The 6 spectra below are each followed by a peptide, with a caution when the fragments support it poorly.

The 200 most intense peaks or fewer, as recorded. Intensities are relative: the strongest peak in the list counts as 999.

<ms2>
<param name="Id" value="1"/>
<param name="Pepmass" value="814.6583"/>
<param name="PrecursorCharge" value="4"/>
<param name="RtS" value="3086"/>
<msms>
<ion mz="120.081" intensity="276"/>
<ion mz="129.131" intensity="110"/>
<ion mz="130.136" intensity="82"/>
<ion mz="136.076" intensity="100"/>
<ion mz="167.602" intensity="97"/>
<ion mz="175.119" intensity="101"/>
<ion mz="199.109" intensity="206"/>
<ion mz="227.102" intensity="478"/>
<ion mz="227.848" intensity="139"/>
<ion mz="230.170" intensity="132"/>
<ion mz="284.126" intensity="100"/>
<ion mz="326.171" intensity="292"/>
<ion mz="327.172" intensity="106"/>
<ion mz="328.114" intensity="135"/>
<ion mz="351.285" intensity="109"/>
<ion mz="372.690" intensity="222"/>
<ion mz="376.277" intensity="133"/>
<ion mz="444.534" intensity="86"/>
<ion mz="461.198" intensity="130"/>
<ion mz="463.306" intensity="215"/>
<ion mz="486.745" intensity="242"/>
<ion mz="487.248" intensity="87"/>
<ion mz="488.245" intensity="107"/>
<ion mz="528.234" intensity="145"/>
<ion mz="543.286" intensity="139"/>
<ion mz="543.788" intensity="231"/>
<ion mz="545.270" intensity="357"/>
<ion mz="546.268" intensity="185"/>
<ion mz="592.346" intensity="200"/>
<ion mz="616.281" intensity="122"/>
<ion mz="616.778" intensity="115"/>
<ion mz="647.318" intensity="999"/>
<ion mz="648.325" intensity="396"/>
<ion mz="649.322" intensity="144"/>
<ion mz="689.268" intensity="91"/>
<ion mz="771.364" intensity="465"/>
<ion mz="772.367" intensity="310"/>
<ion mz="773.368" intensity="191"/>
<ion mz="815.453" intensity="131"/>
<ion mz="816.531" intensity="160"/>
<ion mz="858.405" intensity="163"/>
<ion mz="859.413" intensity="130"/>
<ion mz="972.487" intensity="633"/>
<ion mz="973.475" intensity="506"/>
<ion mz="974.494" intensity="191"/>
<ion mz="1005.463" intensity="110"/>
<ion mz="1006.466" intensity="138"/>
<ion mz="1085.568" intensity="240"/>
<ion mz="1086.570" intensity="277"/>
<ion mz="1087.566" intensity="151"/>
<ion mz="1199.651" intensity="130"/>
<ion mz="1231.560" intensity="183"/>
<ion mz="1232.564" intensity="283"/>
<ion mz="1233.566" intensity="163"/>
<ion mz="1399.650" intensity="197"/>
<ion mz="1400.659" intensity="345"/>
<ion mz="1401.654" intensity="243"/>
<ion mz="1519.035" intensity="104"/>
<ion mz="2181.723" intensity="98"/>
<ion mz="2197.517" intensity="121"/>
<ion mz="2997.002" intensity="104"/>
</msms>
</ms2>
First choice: [TMT6plex]-SGDSAPVELILSDETLPAPEFSPEPESGR 0.90
Backbone bonds with an ion: 9 of 28
From protein: Alpha-1B-glycoprotein (A1BG, P04217)
Order taken from the database: S1-A5, P6-E8, I10-L16, P17-A18, P19-E20, F21-S22, P23-E24, P25-G28
What each peak is: 175.12 is y1 | 545.27 is y5 | 771.36 is y7 | 1005.46 is y9 | 1231.56 is y11 | 616.28 is y11++ | 1399.65 is y13 | 647.32 is b5 | 972.49 is b8 | 1085.57 is b9 | 326.17 is internal PVE | 120.08 is immonium F | 230.17 is intact tag | 129.13 is tag reporter | 130.14 is tag reporter | 327.17 is internal PVE M+1 | 616.78 is y11++ M+1 | 648.33 is b5 M+1 | 649.32 is b5 M+2 | 772.37 is y7 M+1 | 773.37 is y7 M+2 | 1006.47 is y9 M+1 | 1086.57 is b9 M+1 | 1087.57 is b9 M+2

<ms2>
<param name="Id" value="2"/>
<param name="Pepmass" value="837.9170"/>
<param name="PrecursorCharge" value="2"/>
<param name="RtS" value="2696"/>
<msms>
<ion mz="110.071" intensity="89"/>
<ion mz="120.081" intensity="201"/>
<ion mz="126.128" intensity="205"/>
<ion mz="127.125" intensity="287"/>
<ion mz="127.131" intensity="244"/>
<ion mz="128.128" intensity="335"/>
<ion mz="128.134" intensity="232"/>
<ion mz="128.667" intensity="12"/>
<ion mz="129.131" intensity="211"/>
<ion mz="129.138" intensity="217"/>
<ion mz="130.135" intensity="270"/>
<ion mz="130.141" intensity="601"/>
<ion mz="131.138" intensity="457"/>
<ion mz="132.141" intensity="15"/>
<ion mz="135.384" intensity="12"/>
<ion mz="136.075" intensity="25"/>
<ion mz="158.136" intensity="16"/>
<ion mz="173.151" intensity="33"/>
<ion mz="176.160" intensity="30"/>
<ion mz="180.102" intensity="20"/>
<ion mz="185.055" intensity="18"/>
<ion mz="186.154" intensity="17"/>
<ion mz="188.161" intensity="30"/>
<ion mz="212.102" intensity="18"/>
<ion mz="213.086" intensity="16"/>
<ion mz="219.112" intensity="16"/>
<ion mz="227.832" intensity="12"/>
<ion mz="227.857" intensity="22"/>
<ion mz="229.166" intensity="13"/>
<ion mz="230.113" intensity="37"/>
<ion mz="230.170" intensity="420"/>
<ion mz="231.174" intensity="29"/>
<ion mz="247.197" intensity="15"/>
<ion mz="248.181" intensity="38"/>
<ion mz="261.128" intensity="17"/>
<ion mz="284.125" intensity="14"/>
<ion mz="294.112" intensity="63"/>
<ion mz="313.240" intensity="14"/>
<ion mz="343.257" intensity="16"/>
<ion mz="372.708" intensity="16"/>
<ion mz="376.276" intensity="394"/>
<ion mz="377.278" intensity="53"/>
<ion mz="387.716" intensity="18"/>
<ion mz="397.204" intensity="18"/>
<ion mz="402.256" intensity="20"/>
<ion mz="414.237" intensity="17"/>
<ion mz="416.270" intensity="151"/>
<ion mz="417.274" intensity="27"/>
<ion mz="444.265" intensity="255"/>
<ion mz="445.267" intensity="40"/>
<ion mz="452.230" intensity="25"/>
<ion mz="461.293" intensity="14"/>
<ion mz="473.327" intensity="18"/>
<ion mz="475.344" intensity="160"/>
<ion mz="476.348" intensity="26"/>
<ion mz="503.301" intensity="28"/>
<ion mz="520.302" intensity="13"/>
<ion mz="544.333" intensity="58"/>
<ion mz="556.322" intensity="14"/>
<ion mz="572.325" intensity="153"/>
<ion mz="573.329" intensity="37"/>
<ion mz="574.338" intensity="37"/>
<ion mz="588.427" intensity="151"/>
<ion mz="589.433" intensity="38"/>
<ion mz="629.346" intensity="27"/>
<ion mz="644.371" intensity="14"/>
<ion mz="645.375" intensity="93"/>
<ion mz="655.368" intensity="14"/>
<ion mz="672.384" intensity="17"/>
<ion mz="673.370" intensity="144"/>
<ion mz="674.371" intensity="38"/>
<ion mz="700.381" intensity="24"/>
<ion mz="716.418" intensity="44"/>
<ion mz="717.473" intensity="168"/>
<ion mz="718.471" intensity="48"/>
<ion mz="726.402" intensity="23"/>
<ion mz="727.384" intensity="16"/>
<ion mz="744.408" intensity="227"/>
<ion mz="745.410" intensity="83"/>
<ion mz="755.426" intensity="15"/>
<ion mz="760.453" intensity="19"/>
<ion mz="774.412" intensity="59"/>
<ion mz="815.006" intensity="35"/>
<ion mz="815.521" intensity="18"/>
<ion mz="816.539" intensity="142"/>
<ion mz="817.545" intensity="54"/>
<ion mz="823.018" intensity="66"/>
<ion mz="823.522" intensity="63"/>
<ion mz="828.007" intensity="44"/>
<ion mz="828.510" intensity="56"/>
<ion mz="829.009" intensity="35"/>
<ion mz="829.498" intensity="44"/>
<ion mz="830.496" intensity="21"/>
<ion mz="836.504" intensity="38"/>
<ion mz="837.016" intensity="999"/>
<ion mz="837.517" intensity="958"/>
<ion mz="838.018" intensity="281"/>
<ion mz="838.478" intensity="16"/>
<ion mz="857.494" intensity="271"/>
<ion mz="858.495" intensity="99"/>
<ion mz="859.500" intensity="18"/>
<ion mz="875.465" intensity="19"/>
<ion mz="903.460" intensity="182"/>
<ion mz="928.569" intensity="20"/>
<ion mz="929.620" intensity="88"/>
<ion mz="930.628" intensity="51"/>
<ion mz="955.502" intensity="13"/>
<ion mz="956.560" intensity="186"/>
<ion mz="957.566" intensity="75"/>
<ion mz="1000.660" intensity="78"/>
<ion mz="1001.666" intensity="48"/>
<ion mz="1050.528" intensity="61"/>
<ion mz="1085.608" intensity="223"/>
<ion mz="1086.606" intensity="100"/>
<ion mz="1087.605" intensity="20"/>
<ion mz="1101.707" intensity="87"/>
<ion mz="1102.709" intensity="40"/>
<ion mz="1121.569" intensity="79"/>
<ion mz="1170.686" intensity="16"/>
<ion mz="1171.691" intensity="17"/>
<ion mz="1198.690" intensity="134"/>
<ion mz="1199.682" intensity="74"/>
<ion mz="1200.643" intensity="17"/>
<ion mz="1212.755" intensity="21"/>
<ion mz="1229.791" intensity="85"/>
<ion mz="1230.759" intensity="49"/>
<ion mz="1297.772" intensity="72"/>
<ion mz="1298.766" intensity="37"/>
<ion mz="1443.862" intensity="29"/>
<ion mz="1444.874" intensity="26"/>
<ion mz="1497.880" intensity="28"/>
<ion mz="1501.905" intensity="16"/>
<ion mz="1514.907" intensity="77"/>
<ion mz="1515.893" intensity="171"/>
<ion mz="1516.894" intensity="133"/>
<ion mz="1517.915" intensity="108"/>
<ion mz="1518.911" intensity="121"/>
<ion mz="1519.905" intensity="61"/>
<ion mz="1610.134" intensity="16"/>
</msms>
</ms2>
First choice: [TMT6plex]-TATAAEEFAFLM[Oxidation]Q 0.85
Backbone bonds with an ion: 9 of 12
From protein: Retinol-binding protein 3 (RBP3, P10745)
Order taken from the database: T1-A2, F10-L11, M12-Q13
What each peak is: 294.11 is y2 | 402.26 is b2 | 503.30 is b3 | 574.34 is b4 | 645.38 is b5 | 774.41 is b6 | 903.46 is b7 | 1050.53 is b8 | 1121.57 is b9 | 230.11 is y2-CH4SO | 556.32 is b4-H2O | 875.47 is a7 | 120.08 is immonium F | 230.17 is intact tag | 126.13 is tag reporter | 127.13 is tag reporter | 127.13 is tag reporter | 128.13 is tag reporter | 128.13 is tag reporter | 129.13 is tag reporter | 129.14 is tag reporter | 130.14 is tag reporter | 130.14 is tag reporter | 131.14 is tag reporter | 132.14 is tag reporter M+1 | 231.17 is intact tag M+1

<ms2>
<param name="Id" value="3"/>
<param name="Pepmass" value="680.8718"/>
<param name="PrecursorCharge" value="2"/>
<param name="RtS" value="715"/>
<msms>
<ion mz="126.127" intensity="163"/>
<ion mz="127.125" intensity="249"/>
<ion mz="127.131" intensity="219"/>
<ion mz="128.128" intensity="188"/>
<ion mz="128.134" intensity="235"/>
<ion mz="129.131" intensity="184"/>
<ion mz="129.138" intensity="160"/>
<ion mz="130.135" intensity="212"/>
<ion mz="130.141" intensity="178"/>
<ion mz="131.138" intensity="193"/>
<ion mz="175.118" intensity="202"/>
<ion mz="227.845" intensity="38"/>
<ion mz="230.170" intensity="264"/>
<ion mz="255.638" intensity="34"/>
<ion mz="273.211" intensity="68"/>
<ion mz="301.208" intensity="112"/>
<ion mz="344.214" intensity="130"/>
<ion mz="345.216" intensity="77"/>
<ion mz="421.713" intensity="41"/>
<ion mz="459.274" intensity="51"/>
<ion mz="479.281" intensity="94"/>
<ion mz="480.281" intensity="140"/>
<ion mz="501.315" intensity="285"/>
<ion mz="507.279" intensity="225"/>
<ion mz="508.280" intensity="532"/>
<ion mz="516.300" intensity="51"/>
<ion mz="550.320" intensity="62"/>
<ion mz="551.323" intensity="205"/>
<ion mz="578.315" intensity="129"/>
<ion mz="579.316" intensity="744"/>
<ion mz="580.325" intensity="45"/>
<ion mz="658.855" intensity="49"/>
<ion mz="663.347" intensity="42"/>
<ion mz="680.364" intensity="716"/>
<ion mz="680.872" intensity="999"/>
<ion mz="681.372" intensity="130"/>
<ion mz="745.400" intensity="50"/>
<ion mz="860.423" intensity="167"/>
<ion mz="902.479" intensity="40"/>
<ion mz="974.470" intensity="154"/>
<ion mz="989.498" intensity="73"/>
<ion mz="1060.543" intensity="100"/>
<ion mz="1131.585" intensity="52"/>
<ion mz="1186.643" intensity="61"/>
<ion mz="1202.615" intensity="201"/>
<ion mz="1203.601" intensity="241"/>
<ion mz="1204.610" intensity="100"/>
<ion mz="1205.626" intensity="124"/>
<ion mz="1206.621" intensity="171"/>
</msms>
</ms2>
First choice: [TMT6plex]-AASGTQN[Deamidated]NVLR 0.98
Backbone bonds with an ion: 8 of 10
From protein: Complement component C7 (C7, P10643)
Order taken from the database: T5-Q6, V9-L10
What each peak is: 175.12 is y1 | 501.32 is y4 | 902.48 is y8 | 989.50 is y9 | 1060.54 is y10 | 301.21 is b1 | 459.27 is b3 | 516.30 is b4 | 745.40 is b6 | 860.42 is b7 | 974.47 is b8 | 1186.64 is b10 | 273.21 is a1 | 680.87 is p++ | 230.17 is intact tag | 126.13 is tag reporter | 127.13 is tag reporter | 127.13 is tag reporter | 128.13 is tag reporter | 128.13 is tag reporter | 129.13 is tag reporter | 129.14 is tag reporter | 130.14 is tag reporter | 130.14 is tag reporter | 131.14 is tag reporter | 681.37 is p++ M+1

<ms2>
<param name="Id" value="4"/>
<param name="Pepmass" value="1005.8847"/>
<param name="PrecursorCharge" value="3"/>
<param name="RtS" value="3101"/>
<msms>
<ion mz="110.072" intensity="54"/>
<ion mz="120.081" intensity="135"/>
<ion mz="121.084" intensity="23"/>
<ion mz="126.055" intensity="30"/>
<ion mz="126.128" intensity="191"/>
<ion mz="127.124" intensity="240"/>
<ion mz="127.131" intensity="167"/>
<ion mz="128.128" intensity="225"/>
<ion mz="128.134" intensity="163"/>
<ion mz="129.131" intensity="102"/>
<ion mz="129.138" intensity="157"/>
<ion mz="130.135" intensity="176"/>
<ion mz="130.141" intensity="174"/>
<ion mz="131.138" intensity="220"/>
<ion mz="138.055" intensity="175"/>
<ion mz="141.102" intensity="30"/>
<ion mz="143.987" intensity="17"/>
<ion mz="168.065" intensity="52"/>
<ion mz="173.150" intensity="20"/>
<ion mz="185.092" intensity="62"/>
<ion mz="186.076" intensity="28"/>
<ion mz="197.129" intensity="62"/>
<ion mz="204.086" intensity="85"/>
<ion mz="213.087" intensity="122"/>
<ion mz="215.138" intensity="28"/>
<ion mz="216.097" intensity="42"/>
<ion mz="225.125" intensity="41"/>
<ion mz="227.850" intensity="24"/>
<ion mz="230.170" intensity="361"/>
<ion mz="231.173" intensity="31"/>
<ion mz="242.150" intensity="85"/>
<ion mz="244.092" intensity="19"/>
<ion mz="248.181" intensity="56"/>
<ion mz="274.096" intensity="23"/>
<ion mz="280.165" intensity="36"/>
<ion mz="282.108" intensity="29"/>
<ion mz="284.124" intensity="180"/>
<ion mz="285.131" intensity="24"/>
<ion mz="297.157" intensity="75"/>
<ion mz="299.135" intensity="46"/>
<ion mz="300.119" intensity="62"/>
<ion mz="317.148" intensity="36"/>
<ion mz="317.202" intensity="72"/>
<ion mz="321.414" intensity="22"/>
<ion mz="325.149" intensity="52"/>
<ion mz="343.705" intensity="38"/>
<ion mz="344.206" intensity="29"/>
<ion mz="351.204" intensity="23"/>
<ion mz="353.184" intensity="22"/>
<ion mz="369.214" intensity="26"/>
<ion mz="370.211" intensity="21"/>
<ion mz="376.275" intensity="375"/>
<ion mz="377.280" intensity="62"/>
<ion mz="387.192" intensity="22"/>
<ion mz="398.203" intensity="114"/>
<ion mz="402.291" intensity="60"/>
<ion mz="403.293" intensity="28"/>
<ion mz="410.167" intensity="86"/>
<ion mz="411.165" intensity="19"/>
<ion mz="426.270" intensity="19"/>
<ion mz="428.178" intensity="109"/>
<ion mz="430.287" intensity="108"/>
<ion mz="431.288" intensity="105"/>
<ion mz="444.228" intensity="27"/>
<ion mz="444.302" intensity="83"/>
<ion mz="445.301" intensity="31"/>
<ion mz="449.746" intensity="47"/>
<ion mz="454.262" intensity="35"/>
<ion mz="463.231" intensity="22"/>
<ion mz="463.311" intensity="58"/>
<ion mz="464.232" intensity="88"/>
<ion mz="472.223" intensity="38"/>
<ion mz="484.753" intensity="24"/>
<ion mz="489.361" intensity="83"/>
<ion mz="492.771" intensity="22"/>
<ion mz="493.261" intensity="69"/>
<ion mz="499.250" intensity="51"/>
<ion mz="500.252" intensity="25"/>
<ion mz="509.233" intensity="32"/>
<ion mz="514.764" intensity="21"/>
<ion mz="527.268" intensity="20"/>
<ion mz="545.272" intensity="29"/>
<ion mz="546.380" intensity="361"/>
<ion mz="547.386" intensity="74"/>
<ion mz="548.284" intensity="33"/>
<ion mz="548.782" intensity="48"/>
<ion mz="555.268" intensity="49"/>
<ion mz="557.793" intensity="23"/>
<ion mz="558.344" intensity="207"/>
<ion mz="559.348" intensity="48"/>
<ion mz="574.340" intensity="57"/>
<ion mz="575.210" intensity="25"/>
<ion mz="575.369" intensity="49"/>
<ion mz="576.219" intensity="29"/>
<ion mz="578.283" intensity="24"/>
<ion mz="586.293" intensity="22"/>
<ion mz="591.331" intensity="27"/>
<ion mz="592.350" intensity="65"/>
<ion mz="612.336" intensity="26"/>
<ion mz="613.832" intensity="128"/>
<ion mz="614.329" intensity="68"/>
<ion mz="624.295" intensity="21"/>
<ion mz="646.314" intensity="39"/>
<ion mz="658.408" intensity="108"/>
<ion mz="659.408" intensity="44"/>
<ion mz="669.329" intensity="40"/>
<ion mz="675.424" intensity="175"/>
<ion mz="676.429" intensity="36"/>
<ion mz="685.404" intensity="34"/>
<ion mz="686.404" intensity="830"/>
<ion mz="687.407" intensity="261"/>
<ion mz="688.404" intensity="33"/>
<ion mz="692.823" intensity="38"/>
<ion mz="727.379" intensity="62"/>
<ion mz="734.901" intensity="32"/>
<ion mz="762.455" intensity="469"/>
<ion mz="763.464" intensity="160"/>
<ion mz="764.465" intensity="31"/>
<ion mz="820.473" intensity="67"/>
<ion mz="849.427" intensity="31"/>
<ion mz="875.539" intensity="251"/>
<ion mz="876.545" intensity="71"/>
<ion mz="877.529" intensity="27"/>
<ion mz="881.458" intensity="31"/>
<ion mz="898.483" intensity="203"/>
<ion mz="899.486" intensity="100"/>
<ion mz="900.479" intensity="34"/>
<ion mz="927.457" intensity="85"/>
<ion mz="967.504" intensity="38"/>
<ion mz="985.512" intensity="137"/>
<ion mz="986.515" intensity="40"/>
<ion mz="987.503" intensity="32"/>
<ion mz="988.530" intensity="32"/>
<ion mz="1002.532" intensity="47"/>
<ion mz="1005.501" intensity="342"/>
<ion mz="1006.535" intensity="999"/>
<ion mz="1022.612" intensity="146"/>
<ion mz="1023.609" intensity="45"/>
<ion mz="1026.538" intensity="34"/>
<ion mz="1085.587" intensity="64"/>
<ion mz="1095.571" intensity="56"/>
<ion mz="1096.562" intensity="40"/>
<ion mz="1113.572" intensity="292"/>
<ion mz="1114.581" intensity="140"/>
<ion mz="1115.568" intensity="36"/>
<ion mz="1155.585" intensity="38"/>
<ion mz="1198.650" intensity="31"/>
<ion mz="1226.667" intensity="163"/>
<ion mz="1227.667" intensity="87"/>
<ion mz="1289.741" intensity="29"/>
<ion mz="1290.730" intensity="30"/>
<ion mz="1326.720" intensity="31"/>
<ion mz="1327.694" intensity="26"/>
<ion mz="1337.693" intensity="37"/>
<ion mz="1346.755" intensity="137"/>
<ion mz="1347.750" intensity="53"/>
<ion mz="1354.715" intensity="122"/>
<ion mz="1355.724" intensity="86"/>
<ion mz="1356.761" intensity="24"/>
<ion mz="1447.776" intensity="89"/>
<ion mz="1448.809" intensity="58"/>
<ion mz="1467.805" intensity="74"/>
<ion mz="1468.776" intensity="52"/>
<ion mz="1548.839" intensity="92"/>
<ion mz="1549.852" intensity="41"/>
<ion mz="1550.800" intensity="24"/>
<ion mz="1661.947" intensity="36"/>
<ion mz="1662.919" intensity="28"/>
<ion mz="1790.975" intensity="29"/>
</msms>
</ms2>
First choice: [TMT6plex]-TLNQPDSQLQLTTGN[Ammonia-loss]GLFLSEGLK[TMT6plex] 0.70
What each peak is: 376.28 is y1 | 489.36 is y2 | 546.38 is y3 | 675.42 is y4 | 762.46 is y5 | 875.54 is y6 | 1022.61 is y7 | 1289.74 is y10 | 1346.76 is y11 | 1548.84 is y13 | 444.30 is b2 | 558.34 is b3 | 686.40 is b4 | 898.48 is b6 | 985.51 is b7 | 1113.57 is b8 | 1226.67 is b9 | 1354.72 is b10 | 1467.81 is b11 | 881.46 is b6-NH3 | 967.50 is b7-H2O | 1095.57 is b8-H2O | 1337.69 is b10-NH3 | 658.41 is a4 | 1326.72 is a10 | 185.09 is internal PD-CO | 197.13 is internal LT-H2O | 213.09 is internal PD | 215.14 is internal LT | 216.10 is internal SQ | 242.15 is internal QL | 282.11 is internal PDS-H2O | 300.12 is internal PDS | 325.15 is internal GN[Ammonia-loss]GL | 370.21 is internal QLQ | 428.18 is internal QPDS | 120.08 is immonium F | 230.17 is intact tag | 126.13 is tag reporter | 127.12 is tag reporter | 127.13 is tag reporter | 128.13 is tag reporter | 128.13 is tag reporter | 129.13 is tag reporter | 129.14 is tag reporter | 130.14 is tag reporter | 130.14 is tag reporter | 131.14 is tag reporter | 121.08 is immonium F M+1 | 231.17 is intact tag M+1 | 377.28 is y1 M+1 | 445.30 is b2 M+1 | 547.39 is y3 M+1 | 559.35 is b3 M+1 | 659.41 is a4 M+1 | 676.43 is y4 M+1 | 687.41 is b4 M+1 | 688.40 is b4 M+2 | 763.46 is y5 M+1 | 764.47 is y5 M+2 | 876.55 is y6 M+1 | 899.49 is b6 M+1 | 986.52 is b7 M+1 | 1023.61 is y7 M+1 | 1114.58 is b8 M+1 | 1227.67 is b9 M+1 | 1347.75 is y11 M+1 | 1355.72 is b10 M+1 | 1549.85 is y13 M+1

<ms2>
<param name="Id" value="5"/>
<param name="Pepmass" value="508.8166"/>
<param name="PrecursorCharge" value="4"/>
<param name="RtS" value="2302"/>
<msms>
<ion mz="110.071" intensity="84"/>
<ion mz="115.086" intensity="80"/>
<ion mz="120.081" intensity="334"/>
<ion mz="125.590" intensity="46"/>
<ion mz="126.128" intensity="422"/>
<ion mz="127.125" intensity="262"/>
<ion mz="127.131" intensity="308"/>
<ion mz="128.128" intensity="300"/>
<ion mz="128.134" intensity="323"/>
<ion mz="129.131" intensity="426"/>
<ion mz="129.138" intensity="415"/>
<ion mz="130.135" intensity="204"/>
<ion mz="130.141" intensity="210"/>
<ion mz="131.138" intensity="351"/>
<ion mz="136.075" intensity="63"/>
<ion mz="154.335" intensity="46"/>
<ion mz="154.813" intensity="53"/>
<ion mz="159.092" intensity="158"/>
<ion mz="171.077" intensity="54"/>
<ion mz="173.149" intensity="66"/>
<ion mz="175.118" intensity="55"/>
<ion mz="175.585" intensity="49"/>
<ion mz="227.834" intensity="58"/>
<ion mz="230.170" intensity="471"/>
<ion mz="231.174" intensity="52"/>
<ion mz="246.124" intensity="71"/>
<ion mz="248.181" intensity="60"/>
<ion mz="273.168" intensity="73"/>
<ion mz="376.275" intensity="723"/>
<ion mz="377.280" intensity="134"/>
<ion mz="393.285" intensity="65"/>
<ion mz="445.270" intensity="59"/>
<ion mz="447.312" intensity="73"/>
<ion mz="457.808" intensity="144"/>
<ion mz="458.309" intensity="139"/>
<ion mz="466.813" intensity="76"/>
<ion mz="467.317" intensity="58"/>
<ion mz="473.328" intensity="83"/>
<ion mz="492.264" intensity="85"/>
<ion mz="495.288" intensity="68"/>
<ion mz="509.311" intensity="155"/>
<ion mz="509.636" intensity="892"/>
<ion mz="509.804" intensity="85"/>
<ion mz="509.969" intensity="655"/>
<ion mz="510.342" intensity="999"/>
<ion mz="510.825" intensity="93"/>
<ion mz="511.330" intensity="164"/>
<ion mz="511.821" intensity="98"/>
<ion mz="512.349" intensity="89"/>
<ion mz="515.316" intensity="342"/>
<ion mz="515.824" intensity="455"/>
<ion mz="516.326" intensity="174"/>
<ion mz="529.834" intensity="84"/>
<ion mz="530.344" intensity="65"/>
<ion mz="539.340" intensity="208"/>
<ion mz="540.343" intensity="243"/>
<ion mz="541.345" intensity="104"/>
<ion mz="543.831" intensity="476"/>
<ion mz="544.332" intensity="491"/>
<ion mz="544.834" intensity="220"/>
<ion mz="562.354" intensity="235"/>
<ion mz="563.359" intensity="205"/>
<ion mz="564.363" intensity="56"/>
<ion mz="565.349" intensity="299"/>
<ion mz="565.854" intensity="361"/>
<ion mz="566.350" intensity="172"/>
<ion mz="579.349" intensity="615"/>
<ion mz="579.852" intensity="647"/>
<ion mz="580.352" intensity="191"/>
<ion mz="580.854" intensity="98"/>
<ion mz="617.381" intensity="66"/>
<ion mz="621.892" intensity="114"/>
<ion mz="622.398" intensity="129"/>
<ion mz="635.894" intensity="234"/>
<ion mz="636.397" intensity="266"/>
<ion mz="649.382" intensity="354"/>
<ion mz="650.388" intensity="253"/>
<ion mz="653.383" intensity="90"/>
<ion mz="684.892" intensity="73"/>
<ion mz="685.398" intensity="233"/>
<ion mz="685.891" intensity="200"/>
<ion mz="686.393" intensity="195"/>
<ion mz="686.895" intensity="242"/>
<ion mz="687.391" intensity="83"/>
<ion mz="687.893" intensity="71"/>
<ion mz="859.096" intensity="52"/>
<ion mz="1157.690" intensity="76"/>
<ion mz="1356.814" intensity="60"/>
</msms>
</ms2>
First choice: [TMT6plex]-K[TMT6plex]VVEN[Deamidated]GALLSWK[TMT6plex] 0.99
Backbone bonds with an ion: 9 of 11
From protein: Dystroglycan 1 (DAG1, Q14118)
Order taken from the database: K1-V3
What each peak is: 376.28 is y1 | 562.35 is y2 | 649.38 is y3 | 393.29 is b3++ | 457.81 is b4++ | 515.32 is b5++ | 543.83 is b6++ | 1157.69 is b7 | 579.35 is b7++ | 635.89 is b8++ | 273.17 is y2-NH3++ | 159.09 is immonium W | 230.17 is intact tag | 126.13 is tag reporter | 127.13 is tag reporter | 127.13 is tag reporter | 128.13 is tag reporter | 128.13 is tag reporter | 129.13 is tag reporter | 129.14 is tag reporter | 130.14 is tag reporter | 130.14 is tag reporter | 131.14 is tag reporter | 231.17 is intact tag M+1 | 377.28 is y1 M+1 | 458.31 is b4++ M+1 | 544.33 is b6++ M+1 | 544.83 is b6++ M+2 | 579.85 is b7++ M+1 | 580.35 is b7++ M+2 | 580.85 is b7++ M+3 | 636.40 is b8++ M+1 | 650.39 is y3 M+1

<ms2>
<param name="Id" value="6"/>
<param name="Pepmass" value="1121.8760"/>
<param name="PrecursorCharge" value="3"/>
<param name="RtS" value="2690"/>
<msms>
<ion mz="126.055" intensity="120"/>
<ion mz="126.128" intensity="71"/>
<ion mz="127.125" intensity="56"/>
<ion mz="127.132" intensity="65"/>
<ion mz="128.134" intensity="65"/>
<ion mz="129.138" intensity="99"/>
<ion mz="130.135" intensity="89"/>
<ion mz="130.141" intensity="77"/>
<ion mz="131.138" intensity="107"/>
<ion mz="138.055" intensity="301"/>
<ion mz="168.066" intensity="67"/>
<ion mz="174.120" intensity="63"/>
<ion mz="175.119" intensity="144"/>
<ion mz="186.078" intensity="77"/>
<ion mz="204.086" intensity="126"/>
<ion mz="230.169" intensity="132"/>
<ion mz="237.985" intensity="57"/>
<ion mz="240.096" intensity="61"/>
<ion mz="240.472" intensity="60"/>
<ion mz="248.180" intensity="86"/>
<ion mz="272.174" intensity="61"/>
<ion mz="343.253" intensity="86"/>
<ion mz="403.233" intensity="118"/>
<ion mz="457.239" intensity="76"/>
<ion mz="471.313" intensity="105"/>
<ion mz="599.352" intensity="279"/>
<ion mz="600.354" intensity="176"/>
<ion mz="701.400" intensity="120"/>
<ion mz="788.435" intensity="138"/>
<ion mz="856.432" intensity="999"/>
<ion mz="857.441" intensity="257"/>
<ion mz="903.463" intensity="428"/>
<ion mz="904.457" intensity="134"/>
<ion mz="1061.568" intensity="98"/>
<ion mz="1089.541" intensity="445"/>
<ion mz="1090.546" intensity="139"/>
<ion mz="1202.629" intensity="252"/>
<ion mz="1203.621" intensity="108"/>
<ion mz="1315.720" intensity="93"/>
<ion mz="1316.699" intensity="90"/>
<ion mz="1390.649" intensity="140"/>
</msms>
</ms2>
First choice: [TMT6plex]-LQETSN[Deamidated]WLLSQQQADGSFQDPC[Carbamidomethyl]PVLDR selected as M+1 0.85
Backbone bonds with an ion: 13 of 26
From protein: Complement C4-A (C4A, P0C0L4)
Order taken from the database: E3-T4, S10-D15, G16-D20, P21-C22, P23-V24, L25-D26
What each peak is: 175.12 is y1 | 403.23 is y3 | 599.35 is y5 | 856.43 is y7 | 1390.65 is y12 | 343.25 is b1 | 471.31 is b2 | 701.40 is b4 | 788.44 is b5 | 903.46 is b6 | 1089.54 is b7 | 1202.63 is b8 | 1315.72 is b9 | 457.24 is internal LSQQ | 230.17 is intact tag | 126.13 is tag reporter | 127.13 is tag reporter | 127.13 is tag reporter | 128.13 is tag reporter | 129.14 is tag reporter | 130.14 is tag reporter | 130.14 is tag reporter | 131.14 is tag reporter | 600.35 is y5 M+1 | 857.44 is y7 M+1 | 1090.55 is b7 M+1

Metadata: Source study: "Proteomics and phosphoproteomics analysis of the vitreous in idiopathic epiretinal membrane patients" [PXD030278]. The sample comes from Homo sapiens. The study characterizes the vitreous proteome and phosphoproteome of patients with idiopathic epiretinal membrane, compared with patients with idiopathic macular hole as controls, to find fibrosis-related biomarkers and therapeutic targets. Samples were TMT-labelled and pooled, with parallel reaction monitoring used for verification. Experimental condition: material: vitreous humor. The proteins had been digested by trypsin. Acquired on Orbitrap Exploris 480 with HCD.